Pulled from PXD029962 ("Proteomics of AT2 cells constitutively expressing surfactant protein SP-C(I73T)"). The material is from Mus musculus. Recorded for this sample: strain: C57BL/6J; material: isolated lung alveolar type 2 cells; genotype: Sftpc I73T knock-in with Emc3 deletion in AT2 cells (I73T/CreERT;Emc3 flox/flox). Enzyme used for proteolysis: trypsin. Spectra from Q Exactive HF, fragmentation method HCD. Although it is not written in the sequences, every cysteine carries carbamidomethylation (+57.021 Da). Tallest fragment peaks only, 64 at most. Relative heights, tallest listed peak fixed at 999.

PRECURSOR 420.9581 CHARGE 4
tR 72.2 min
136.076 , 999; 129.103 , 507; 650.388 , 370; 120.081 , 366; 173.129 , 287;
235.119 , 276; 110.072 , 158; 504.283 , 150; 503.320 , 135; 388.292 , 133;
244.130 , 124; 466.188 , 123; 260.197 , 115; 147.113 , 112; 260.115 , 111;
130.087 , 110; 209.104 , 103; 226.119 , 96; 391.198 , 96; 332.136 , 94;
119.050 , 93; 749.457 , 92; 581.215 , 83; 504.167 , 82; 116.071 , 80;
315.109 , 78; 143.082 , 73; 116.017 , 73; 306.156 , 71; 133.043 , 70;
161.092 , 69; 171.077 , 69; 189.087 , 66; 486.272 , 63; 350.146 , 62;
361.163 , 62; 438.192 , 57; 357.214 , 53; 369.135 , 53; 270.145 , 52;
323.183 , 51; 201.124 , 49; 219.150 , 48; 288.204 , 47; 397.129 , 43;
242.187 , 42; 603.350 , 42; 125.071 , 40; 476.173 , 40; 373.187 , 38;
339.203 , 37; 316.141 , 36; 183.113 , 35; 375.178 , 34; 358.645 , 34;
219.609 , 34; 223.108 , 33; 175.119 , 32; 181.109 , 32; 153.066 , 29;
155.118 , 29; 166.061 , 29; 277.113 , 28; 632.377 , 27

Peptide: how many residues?
Its length is 14 residues.

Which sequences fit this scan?
DPHACYSTVFDKLK [99%]

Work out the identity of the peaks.
y(1): 147.113
y(2): 260.197
y(3): 388.292
y(4): 503.320
y(5): 650.388
y(6): 749.457
b(3): 350.146
b(5): 581.215
y(1)-H2O: 129.103
y(1)-NH3: 130.087
y(2)-H2O: 242.187
y(5)-H2O: 632.377
b(3)-H2O: 332.136
int. ST-CO: 161.092
int. ST-H2O: 171.077
int. TV-CO: 173.129
int. HA-CO: 181.109
int. TV-H2O: 183.113
int. ST: 189.087
int. TV: 201.124
int. HA: 209.104
int. PH: 235.119
int. DK: 244.130
int. PHA: 306.156
int. DKL: 357.214
int. HAC: 369.135
int. FDK: 391.198
int. PHAC: 466.188
int. FDKL: 504.283
imm. H: 110.072
imm. F: 120.081
imm. C(cam): 133.043
imm. Y: 136.076

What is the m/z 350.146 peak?
The signal at m/z 350.146 corresponds to b(3), namely the first 3 residues (DPH), charge 1+.

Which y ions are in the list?
y1, y2, y3, y4, y5 and y6.

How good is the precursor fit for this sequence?
Computed m/z 420.9567, giving +3.3 ppm error.